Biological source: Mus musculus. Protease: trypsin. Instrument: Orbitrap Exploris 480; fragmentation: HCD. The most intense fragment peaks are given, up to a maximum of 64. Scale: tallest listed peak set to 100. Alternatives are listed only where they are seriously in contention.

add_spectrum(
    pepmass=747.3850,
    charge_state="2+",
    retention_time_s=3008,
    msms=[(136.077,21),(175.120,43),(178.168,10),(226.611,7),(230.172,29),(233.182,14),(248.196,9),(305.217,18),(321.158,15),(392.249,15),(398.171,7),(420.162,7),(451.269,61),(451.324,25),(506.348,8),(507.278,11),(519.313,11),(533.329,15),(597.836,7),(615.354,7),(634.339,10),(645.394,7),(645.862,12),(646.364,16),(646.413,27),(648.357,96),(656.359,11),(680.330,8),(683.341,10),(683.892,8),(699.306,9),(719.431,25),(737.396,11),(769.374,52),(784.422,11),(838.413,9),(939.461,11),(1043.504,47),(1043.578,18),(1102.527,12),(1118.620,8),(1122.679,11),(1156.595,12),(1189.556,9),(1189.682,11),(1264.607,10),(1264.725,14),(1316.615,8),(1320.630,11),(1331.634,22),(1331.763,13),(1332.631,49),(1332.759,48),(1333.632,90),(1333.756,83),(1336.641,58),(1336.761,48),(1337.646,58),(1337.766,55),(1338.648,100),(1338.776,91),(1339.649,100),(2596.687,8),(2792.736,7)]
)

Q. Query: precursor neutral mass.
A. In daltons, 1492.755, from (m/z − 1.00728) × 2.

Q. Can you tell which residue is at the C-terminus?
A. That is arginine (R).

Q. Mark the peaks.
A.
m/z 175.120: y1
m/z 451.269: y3
m/z 838.413: y7
m/z 939.461: y8
m/z 1102.527: y9
m/z 392.249: b1
m/z 656.359: b3
m/z 784.422: b4
m/z 1043.504: b7
m/z 1156.595: b8
m/z 321.158: y2-NH3
m/z 136.077: Y immonium
m/z 305.217: tag ion

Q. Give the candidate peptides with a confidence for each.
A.
  [TMTpro]-SYTQSGDLYR (99%)

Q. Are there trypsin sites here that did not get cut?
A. No, none.

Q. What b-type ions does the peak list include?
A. b1, b3, b4, b7 and b8.

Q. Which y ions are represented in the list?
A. y1, y3, y7, y8 and y9.